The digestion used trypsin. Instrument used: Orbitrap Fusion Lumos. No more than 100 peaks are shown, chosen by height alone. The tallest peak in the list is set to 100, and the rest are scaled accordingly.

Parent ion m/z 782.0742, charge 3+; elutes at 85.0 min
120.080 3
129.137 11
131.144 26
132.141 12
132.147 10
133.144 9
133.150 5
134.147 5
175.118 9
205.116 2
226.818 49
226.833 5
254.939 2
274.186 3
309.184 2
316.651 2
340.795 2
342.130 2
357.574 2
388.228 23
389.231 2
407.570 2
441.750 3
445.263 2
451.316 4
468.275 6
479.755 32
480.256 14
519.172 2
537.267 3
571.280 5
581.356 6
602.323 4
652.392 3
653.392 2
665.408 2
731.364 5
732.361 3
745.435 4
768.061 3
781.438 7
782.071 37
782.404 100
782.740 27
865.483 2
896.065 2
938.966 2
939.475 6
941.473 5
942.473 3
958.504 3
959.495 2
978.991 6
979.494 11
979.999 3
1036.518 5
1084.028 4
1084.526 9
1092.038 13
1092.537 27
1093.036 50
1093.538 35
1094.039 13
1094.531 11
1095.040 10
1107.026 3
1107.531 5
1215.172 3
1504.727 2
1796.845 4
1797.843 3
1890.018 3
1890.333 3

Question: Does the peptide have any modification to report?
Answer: Yes; a TMTpro tag on the N-terminus and deamidation on N14.

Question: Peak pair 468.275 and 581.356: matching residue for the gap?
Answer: gap=113.081; residue=leucine or isoleucine (L/I); residue mass=113.084

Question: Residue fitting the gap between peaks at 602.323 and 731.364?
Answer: Taking the difference yields 129.041, in agreement with glutamate (E), residue mass 129.043.

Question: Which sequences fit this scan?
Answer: [TMTpro]-YIAETFLEDAREVN[Deamidated]NVR
Posterior probability: 99%

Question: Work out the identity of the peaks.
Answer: [(120.080, "immonium F"), (129.137, "reporter ion"), (131.144, "reporter ion"), (132.141, "reporter ion"), (132.147, "reporter ion"), (133.144, "reporter ion"), (133.150, "reporter ion"), (134.147, "reporter ion"), (175.118, "y1"), (274.186, "y2"), (388.228, "y3"), (389.231, "y3+i"), (468.275, "b1"), (479.755, "y8²⁺"), (480.256, "y8²⁺+i"), (537.267, "y9²⁺"), (581.356, "b2"), (602.323, "y5"), (652.392, "b3"), (653.392, "b3+i"), (731.364, "y6"), (782.071, "parent³⁺"), (782.404, "parent³⁺+i"), (782.740, "parent³⁺+2i"), (938.966, "y16²⁺"), (941.473, "y8-NH3"), (942.473, "y8-NH3+i"), (958.504, "y8"), (978.991, "b14²⁺"), (979.494, "b14²⁺+i"), (979.999, "b14²⁺+2i")]

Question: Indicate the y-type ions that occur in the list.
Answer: y1, y2, y3, y5, y6, y8, y9 and y16.

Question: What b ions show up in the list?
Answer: b1, b2, b3 and b14.

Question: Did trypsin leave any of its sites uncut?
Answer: Number missed: 1, directly after R11.